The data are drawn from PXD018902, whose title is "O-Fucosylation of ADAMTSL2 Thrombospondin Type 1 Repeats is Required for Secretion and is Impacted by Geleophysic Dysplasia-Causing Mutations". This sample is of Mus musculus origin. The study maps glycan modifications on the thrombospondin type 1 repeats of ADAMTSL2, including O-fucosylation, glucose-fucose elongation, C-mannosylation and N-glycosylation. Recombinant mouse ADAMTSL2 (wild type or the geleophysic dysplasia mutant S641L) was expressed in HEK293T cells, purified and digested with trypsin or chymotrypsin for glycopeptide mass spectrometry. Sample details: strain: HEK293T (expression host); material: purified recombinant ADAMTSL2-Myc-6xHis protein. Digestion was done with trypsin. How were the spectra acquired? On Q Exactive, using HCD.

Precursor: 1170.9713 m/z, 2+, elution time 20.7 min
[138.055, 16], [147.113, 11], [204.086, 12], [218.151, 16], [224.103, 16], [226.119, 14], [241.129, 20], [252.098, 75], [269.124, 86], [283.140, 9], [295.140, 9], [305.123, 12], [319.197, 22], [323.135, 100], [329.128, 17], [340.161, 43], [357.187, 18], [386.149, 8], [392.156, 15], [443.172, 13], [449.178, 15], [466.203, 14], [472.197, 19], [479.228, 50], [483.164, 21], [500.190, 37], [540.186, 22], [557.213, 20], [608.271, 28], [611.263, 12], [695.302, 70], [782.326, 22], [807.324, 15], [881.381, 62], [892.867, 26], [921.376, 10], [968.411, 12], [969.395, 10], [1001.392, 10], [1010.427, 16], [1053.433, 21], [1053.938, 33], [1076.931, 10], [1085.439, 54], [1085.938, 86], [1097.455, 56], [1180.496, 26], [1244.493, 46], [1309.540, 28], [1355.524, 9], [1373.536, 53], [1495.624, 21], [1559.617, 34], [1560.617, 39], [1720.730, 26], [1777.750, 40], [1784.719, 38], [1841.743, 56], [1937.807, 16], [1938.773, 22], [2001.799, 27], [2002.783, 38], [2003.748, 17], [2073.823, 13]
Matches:
- (+57.02)-NPAC(+57.02)GPQWEM(+15.99)SEWSEC(+57.02)TAK	unlikely
Neutral mass: 2339.928 Da
Peaks accounted for: y1 at 147.113, y2 at 218.151, y3 at 319.197, y4 at 479.228, y5 at 608.271, y6 at 695.302, y7 at 881.381, y8 at 1010.427, y11 at 1373.536, y12 at 1559.617, y14 at 1784.719, y14++ at 892.867, y15 at 1841.743, y15++ at 921.376, y16++ at 1001.392, y18++ at 1085.439, b2 at 269.124, b3 at 340.161, b4 at 500.190, b5 at 557.213, b7 at 782.326, b8 at 968.411, b9 at 1097.455, b10 at 1244.493, y10-CH4SO at 1180.496, y11-CH4SO at 1309.540, y11-H2O at 1355.524, y12-CH4SO at 1495.624, y14-CH4SO at 1720.730, y15-CH4SO at 1777.750, y16-CH4SO++ at 969.395, y18-CH4SO++ at 1053.433, y18-NH3++ at 1076.931, b2-NH3 at 252.098, b3-NH3 at 323.135, b4-NH3 at 483.164, b5-NH3 at 540.186, a2 at 241.129, a4 at 472.197, internal-PQ at 226.119, internal-GPQ at 283.140, internal-PAC(+57.02) at 329.128, internal-PAC(+57.02)G at 386.149, internal-C(+57.02)GPQ at 443.172, internal-PAC(+57.02)GPQ at 611.263, y18-CH4SO++ isotope at 1053.938, y18++ isotope at 1085.938, y12 isotope at 1560.617